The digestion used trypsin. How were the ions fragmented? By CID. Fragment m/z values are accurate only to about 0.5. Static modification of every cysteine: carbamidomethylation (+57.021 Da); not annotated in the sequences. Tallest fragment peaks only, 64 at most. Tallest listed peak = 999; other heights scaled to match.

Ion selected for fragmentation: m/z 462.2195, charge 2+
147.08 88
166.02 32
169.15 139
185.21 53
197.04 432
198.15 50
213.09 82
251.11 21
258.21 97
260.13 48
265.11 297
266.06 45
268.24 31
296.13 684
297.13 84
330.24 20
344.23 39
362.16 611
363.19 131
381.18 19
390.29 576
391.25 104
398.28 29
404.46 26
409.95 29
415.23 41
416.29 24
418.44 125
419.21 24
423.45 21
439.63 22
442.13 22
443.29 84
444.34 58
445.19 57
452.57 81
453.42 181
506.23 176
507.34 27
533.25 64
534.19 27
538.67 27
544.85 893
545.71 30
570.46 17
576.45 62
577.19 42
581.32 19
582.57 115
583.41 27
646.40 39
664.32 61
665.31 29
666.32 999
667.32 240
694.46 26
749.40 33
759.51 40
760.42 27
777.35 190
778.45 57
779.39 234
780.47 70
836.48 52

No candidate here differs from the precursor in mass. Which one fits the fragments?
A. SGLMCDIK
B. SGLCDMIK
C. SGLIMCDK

Option: B; peptide: SGLCDMIK.

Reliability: 99%
Marked peaks: {"y1": 147.08, "y2": 260.13, "y3": 391.25, "y4": 506.23, "y5": 666.32, "y6": 779.39, "y6^2": 390.29, "y7": 836.48, "b3": 258.21, "b5": 533.25, "b6": 664.32, "b7": 777.35, "a7": 749.40, "parent-H2O^2": 453.42, "y4+i": 507.34, "b5+i": 534.19, "b6+i": 665.31, "y5+i": 667.32, "b7+i": 778.45, "y6+i": 780.47}